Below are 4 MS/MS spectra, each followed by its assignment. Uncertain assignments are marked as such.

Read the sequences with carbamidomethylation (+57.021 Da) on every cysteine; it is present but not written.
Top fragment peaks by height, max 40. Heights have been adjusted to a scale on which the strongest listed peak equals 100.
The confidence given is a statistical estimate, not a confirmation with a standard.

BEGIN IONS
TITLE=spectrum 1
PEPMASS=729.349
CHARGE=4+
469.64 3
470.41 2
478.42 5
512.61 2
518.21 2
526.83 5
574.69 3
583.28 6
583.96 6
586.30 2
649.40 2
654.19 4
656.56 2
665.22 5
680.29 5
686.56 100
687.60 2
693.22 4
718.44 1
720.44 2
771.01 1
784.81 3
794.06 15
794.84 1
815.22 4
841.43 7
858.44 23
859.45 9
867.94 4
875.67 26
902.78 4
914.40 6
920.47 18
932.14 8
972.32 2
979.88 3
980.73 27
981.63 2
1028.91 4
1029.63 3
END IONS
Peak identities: 686.56 = y19+++ | 980.73 = y18++ | 875.67 = y16++ | 858.44 = b8 | 920.47 = y25+++ | 794.06 = y15++ | 859.45 = b8 13C | 932.14 = y17++ | 841.43 = b8-NH3 | 526.83 = b10++ | 1028.91 = y19++ | 586.30 = b5
Peptide call: GVEYHSANPPLYDSSTFHQTSLGGDVK(+8)
Conf.: high, 90%
Bond coverage: 7 of 26; Protein match: cysteine-S-conjugate beta-lyase (NWMN_0350, A0A0H3K6W7)

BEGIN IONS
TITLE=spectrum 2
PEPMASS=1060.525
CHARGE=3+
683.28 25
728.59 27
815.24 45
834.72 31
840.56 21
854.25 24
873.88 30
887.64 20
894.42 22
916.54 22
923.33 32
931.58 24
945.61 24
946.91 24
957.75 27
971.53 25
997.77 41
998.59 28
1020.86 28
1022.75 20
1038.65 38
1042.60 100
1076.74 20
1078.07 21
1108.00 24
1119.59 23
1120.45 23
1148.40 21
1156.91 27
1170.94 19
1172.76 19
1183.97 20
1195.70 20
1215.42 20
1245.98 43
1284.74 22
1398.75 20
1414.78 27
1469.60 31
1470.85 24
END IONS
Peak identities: -
Peptide call: not identified

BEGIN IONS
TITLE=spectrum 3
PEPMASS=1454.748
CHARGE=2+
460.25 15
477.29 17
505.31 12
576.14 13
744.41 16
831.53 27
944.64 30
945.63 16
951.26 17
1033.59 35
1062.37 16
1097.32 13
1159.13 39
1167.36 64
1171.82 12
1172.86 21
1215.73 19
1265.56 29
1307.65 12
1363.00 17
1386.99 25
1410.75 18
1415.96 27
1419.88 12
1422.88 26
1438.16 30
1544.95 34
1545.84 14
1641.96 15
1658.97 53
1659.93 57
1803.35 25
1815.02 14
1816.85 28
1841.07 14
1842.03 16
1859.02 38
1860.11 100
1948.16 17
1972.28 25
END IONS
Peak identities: 1167.36 = y21++ | 1659.93 = y15 13C | 1658.97 = y15 | 1859.02 = y17 | 1033.59 = b9-NH3 | 1544.95 = y14 | 944.64 = y8 | 831.53 = y7 | 1972.28 = y18 | 1386.99 = y12 | 477.29 = b4 | 945.63 = y8 13C | 744.41 = y6 or y13++ | 460.25 = b4-NH3 | 1641.96 = y15-NH3 | 1841.07 = y17-H2O | 1545.84 = y14 13C | 1171.82 = y10
Peptide call: ANYQVPYTITVNGTSQNILSNLTFNK(+8)
Conf.: high, 90%
Bond coverage: 10 of 25; Protein match: 65 kDa membrane protein (NWMN_1872, A6QIG2)

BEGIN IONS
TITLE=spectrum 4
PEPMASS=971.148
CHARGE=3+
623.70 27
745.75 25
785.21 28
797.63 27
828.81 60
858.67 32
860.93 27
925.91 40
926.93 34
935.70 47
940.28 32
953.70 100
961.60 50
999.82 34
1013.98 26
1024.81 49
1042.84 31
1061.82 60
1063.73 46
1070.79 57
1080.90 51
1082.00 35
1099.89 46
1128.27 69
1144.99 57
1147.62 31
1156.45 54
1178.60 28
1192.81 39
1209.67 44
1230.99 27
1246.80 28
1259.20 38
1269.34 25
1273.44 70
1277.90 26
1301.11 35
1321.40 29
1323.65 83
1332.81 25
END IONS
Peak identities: 1273.44 = b26++ | 1070.79 = y10 | 1156.45 = b24++ | 935.70 = y18++ | 1099.89 = b23++ or b12 | 999.82 = y9 | 1042.84 = b11
Peptide call: GVSVEAELGTVGGQEDDVVADGIIYADPK(+8)
Conf.: low, 40%

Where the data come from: Derived from Staphylococcus aureus subsp. aureus str. Newman. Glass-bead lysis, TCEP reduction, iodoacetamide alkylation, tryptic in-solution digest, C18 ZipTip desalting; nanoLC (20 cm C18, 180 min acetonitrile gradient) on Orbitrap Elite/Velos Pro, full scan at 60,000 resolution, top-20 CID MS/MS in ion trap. Peptides were generated by digestion with trypsin. Fragment masses are of low resolution, good to about 0.5 m/z.